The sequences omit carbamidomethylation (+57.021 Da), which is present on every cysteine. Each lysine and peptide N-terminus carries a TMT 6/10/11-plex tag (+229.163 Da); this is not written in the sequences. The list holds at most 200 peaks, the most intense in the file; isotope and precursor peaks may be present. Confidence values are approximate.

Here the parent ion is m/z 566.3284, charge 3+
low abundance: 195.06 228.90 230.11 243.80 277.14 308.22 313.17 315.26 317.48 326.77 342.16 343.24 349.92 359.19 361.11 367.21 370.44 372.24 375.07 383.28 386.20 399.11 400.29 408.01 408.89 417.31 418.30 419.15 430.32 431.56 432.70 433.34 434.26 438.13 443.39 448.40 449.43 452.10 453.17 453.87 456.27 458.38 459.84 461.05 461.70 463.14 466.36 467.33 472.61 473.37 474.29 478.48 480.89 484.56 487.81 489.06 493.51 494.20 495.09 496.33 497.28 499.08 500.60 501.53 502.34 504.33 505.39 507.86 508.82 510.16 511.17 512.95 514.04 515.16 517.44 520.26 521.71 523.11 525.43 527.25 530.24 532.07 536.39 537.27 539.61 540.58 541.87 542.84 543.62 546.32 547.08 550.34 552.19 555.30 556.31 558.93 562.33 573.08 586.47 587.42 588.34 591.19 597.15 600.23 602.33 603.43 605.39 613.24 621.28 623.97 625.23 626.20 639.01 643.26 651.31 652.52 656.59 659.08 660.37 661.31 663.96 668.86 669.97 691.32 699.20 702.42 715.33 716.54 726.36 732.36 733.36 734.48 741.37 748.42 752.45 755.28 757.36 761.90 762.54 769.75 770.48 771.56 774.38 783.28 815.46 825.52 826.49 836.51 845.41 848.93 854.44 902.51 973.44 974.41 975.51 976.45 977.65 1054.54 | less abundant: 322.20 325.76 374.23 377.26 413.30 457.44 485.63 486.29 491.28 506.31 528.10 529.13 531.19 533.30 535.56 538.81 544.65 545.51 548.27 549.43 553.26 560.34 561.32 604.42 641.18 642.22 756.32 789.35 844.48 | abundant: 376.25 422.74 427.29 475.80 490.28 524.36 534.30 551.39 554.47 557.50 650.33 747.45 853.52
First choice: RQEPLPPPPPPSR (99%)
Chemical formula: C74[13C]4H126N21[15N]O20 | Calculated mass: 1695.9623 Da | Bond coverage: 9 of 12 | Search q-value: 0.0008 | Organism: Homo sapiens | Precursor neutral mass: 1695.963 Da | Order taken from the database: Q2-E3, P4-L5, P11-S12
Peak identities:
* 322.20 = b3^2
* 325.76 = y6^2
* 359.19 = y3
* 374.23 = y7^2
* 386.20 = b1
* 422.74 = y8^2
* 427.29 = b5^2
* 456.27 = y4
* 475.80 = b6^2
* 486.29 = a2
* 524.36 = b7^2
* 528.10 = y10^2
* 553.26 = y5
* 560.34 = precursor-18^3
* 650.33 = y6
* 651.31 = y6 iso1
* 747.45 = y7
* 748.42 = y7 iso1
* 761.90 = b12^2
* 836.51 = b5-17
* 844.48 = y8
* 845.41 = y8 iso1
* 853.52 = b5
* 854.44 = b5 iso1
* 1054.54 = y10

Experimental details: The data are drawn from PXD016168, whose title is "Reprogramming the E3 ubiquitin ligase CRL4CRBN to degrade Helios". The biological material was derived from Homo sapiens. Experimental condition: run type: fraction series; strain: Jurkat; material: cells; health: T-cell acute lymphoblastic leukemia cell line; time: 4 hours; tmt channels: vehicle (DMSO) x3, ALV1 1 µM, ALV2 1 µM; fraction: 6. Proteolysis: trypsin. Data were collected with CID fragmentation on Orbitrap Fusion Lumos. The fragment scans are low resolution (about ±0.5 m/z).